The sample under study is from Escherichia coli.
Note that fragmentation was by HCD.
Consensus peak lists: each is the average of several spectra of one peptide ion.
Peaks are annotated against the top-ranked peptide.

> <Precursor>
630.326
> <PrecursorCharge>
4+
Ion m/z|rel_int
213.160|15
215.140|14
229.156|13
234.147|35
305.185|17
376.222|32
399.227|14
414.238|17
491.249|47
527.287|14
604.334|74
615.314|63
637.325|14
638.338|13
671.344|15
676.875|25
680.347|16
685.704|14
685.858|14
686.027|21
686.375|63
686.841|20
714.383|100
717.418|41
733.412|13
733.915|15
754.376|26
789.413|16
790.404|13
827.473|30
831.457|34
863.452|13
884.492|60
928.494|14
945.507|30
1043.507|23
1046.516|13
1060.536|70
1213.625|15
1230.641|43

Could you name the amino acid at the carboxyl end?
K, that is, lysine.

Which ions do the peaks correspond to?
234.147 y2+ +SK, 305.185 y3+ +A, 376.222 y4+ +A, 491.249 y5+ +D, 604.334 y6+ +L, 717.418 y7+ +L, 831.457 y8+ +N, 945.507 y9+ +N, 1060.536 y10+ +D, 1230.641 y12+ +GL, 686.375 y20+++, 1043.507 y10-NH3+, 1213.625 y12-NH3+, 213.160 int VL, 399.227 int LGLD, 414.238 int KADV

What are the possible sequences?
M(ox)EGKNSKADVVLGLDNNLLDAASK, 99%

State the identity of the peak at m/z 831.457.
The ion observed at m/z 831.457 is y8+. It represents the last 8 residues (NLLDAASK), charge 1+.